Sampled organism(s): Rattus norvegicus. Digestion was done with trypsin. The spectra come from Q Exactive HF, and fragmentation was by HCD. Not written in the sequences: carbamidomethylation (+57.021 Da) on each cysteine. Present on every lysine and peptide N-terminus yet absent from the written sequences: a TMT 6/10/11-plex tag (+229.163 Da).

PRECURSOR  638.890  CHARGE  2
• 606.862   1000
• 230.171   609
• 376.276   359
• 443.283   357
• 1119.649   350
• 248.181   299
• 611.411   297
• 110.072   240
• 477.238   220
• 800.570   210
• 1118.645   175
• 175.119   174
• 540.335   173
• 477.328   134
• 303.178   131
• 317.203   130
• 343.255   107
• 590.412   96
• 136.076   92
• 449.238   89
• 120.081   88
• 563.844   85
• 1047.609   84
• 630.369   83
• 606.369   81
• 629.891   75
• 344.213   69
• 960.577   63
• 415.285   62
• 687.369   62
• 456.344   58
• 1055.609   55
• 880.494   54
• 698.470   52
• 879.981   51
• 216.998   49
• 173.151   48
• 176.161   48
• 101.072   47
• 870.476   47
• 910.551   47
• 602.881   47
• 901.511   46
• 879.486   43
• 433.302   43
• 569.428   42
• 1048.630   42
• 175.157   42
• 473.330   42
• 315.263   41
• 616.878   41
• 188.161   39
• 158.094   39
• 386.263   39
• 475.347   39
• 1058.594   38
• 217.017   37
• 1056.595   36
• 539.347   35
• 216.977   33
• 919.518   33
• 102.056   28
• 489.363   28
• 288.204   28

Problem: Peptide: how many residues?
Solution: 7 amino acid residues.

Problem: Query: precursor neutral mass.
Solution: 1275.765 Da, which is the difference m/z − 1.00728 multiplied by 2.

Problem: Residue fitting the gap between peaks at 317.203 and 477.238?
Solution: The residue mass of cysteine (C) with carbamidomethylation is 160.031, which matches the gap of 160.035.

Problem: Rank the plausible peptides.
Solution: SCPLLTK - 95%

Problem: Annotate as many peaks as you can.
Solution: intact tag = 230.171 | y1 = 376.276 | b2 = 477.238 | y2 = 477.328 | b1 = 317.203 | y3 = 590.412 | a2 = 449.238 | p-NH3++ = 630.369 | p-H2O++ = 629.891 | y6 = 960.577 | b4 = 687.369 | b6 = 901.511

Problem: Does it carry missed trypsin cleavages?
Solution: No site was missed.

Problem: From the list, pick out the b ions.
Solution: b1, b2, b4 and b6.

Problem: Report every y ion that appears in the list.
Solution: y1, y2, y3 and y6.

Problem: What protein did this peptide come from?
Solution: Monoacylglycerol lipase ABHD2 (Abhd2, A0A0G2K337), residues 86 to 92.